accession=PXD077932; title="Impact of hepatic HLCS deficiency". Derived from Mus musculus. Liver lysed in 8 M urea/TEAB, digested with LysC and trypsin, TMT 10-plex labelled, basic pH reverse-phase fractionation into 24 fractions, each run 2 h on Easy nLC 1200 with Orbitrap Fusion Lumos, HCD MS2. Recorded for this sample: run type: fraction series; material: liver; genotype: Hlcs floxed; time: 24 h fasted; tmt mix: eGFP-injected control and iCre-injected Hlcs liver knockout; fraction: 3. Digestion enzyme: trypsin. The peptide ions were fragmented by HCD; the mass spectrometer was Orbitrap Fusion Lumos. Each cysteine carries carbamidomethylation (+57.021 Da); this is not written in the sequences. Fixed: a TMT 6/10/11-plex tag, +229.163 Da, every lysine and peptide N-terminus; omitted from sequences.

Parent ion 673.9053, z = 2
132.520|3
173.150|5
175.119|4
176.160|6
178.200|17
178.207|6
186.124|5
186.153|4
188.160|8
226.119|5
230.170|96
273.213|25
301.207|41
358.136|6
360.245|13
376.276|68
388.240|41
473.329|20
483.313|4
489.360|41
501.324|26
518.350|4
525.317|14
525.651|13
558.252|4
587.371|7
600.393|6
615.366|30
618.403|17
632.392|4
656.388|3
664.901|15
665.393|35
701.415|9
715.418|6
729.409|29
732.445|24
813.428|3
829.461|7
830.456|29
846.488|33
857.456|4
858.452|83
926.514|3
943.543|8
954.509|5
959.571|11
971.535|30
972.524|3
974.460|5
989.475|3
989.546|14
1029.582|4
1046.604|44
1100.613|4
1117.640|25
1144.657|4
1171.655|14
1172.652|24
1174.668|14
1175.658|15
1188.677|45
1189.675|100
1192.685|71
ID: ASLNNEIK
Assignment confidence: confident, 99%
Chemical formula: C53[13C]8H105N13[15N]2O18
Calculated mass: 1345.7971 Da
Mass error: -0.8 ppm
Protein: Apolipoprotein B-100 (Apob, E9Q414)
Residues: 2898-2905
Organism: Mus musculus
Neutral mass: 1345.796 Da
Assigned peaks:
132.520|3 unassigned
173.150|5 unassigned
175.119|4 unassigned
176.160|6 unassigned
178.200|17 unassigned
178.207|6 unassigned
186.124|5 unassigned
186.153|4 unassigned
188.160|8 unassigned
226.119|5 unassigned
230.170|96 whole tag
273.213|25 a(1)
301.207|41 b(1)
358.136|6 NNE internal
360.245|13 a(2)
376.276|68 y(1)
388.240|41 b(2)
473.329|20 a(3)
483.313|4 b(3)-H2O
489.360|41 y(2)
501.324|26 b(3)
518.350|4 unassigned
525.317|14 unassigned
525.651|13 unassigned
558.252|4 unassigned
587.371|7 a(4)
600.393|6 y(3)-H2O
615.366|30 b(4)
618.403|17 y(3)
632.392|4 unassigned
656.388|3 unassigned
664.901|15 parent-H2O++
665.393|35 parent-NH3++
701.415|9 a(5)
715.418|6 y(4)-NH3
729.409|29 b(5)
732.445|24 y(4)
813.428|3 unassigned
829.461|7 y(5)-NH3
830.456|29 a(6)
846.488|33 y(5)
857.456|4 unassigned
858.452|83 b(6)
926.514|3 unassigned
943.543|8 a(7)
954.509|5 b(7)-NH3
959.571|11 y(6)
971.535|30 b(7)
972.524|3 unassigned
974.460|5 unassigned
989.475|3 unassigned
989.546|14 unassigned
1029.582|4 y(7)-NH3
1046.604|44 y(7)
1100.613|4 unassigned
1117.640|25 unassigned
1144.657|4 unassigned
1171.655|14 unassigned
1172.652|24 unassigned
1174.668|14 unassigned
1175.658|15 unassigned
1188.677|45 unassigned
1189.675|100 unassigned
1192.685|71 unassigned